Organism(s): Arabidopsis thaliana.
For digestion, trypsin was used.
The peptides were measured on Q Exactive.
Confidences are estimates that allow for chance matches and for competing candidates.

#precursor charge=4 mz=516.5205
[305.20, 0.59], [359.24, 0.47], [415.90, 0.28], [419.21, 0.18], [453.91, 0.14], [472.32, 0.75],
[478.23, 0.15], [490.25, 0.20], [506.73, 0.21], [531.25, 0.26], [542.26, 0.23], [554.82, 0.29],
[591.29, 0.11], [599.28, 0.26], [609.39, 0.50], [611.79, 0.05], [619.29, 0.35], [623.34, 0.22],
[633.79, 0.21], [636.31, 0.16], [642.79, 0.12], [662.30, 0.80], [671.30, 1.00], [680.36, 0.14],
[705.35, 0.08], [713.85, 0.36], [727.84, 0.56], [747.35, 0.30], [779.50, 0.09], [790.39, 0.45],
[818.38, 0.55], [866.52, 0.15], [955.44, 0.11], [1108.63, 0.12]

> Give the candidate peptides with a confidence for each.
RFDAEQAHGANSGIHIALR
Assignment confidence: 0.99

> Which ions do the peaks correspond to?
359.24 (y3), 472.32 (y4), 609.39 (y5), 305.20 (y5^2+), 779.50 (y7), 866.52 (y8), 1108.63 (y11), 554.82 (y11^2+), 623.34 (y12^2+), 415.90 (y12^3+), 636.31 (y18^3+), 419.21 (b3), 490.25 (b4), 619.29 (b5), 747.35 (b6), 818.38 (b7), 955.44 (b8), 506.73 (b9^2+), 542.26 (b10^2+), 599.28 (b11^2+), 642.79 (b12^2+), 671.30 (b13^2+), 727.84 (b14^2+), 531.25 (b15^3+), 633.79 (b12-18^2+), 662.30 (b13-18^2+), 790.39 (a7)

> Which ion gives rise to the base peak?
Ion b13^2+ is the peak at m/z 671.30: the first 13 residues (RFDAEQAHGANSG), charge 2+.

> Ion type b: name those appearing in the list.
b3, b4, b5, b6, b7, b8, b9, b10, b11, b12, b13, b14 and b15.

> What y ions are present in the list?
y3, y4, y5, y7, y8, y11, y12 and y18.

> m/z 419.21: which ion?
The signal at m/z 419.21 corresponds to b3, namely the first 3 residues (RFD), charge 1+.